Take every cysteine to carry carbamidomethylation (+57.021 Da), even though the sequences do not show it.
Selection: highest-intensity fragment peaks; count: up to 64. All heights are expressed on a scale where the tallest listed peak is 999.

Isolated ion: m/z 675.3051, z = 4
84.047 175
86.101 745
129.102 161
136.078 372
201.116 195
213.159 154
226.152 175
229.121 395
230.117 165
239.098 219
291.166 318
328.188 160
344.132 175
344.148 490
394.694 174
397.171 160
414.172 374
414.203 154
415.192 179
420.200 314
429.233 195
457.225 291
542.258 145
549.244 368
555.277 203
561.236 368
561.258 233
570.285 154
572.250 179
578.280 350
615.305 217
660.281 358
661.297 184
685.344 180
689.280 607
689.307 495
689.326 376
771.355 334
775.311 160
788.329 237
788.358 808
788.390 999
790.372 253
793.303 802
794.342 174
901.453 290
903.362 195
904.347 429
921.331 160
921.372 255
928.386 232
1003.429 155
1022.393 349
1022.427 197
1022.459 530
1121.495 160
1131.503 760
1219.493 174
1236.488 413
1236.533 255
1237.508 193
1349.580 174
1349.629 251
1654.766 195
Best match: not identified
Measured neutral mass: 2697.191 Da

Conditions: Digestion: trypsin.